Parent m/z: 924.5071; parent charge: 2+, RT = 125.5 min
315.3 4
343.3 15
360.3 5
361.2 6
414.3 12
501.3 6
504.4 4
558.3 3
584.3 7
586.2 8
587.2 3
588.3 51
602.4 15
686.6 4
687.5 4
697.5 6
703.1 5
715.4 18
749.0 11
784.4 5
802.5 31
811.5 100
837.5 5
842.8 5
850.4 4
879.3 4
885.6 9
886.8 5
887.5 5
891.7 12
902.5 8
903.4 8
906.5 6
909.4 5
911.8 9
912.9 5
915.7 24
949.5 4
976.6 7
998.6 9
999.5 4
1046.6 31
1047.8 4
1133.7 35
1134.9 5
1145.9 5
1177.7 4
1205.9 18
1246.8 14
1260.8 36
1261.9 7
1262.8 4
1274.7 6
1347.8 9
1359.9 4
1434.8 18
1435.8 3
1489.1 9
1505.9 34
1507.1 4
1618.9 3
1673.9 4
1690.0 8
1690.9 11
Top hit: (tmt)-IASTLSPVFDVENAR - 99%
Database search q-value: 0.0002
Protein: Uncharacterized protein (PAPYR_1508, A0ABQ8URS9)
Residues: 148-162
Precursor neutral mass: 1847.000 Da
Identified fragments: 360.3 y3; 588.3 y5; 850.4 y7; 949.5 y8; 1046.6 y9; 1133.7 y10; 1246.8 y11; 1347.8 y12; 1434.8 y13; 1505.9 y14; 343.3 b1; 414.3 b2; 501.3 b3; 602.4 b4; 715.4 b5; 802.5 b6; 998.6 b8; 1145.9 b9; 1260.8 b10; 1359.9 b11; 1489.1 b12; 1673.9 b14; 584.3 b4-H2O; 697.5 b5-H2O; 784.4 b6-H2O; 315.3 a1; 687.5 a5; 915.7 p-H2O++; 999.5 b8 isotope; 1047.8 y9 isotope; 1261.9 b10 isotope; 1435.8 y13 isotope; 1507.1 y14 isotope

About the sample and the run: Origin (species): Paratrimastix pyriformis. Protease for the digest: trypsin. MS/MS on Orbitrap Fusion, fragmentation by CID. The fragment scans are low resolution (about ±0.5 m/z).